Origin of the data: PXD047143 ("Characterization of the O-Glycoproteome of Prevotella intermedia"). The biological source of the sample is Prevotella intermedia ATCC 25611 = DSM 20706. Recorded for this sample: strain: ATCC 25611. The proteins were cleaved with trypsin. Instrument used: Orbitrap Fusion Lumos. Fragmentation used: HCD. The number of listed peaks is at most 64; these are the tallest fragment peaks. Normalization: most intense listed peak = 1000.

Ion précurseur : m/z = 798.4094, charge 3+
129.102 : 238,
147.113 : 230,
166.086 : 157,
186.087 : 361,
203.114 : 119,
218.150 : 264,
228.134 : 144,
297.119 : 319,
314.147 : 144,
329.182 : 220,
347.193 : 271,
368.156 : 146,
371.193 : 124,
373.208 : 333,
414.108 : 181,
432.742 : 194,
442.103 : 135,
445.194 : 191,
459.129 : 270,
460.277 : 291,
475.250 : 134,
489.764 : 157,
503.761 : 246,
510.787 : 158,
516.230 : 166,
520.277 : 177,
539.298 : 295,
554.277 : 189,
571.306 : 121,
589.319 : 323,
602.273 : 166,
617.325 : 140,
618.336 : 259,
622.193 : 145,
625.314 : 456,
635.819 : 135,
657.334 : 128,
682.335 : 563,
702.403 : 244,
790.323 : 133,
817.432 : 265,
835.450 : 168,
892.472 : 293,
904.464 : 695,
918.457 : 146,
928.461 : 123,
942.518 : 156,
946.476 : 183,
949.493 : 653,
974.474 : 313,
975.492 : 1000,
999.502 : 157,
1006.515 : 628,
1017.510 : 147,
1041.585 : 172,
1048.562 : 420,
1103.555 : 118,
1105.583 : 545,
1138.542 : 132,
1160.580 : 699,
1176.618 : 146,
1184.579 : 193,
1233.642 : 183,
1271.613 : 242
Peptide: VM[+15.9949]IH[+57.0215]QPLGGVQGQASDIEIEAK
Match confidence: 80%
Not ruled out: [+57.0215]-VM[+15.9949]IHQPLGGVQGQASDIEIEAK - 10%
Protein: ATP-dependent Clp protease proteolytic subunit (clpP, A0A2M8M9X5) | Protein's organism: Prevotella intermedia
Explained peaks under the best match: 129.102 y1-H2O, 147.113 y1, 186.087 internal-QG, 218.150 y2, 228.134 internal-VQ, 314.147 internal-QGQ, 329.182 y3-H2O, 347.193 y3, 445.194 internal-SDIE, 460.277 y4, 475.250 b8(2+), 503.761 b9(2+), 554.277 b4, 571.306 y5-H2O, 589.319 y5, 617.325 b11(2+), 618.336 b5-CH4SO, 635.819 y12-H2O(2+), 682.335 b5, 702.403 y6, 817.432 y7, 892.472 b7, 904.464 y8, 942.518 b9-CH4SO, 949.493 b8, 975.492 y9, 1006.515 b9, 1017.510 y19(2+), 1041.585 b10-CH4SO, 1103.555 y10, 1105.583 b10, 1160.580 y11, 1233.642 b11, 1271.613 y12-NH3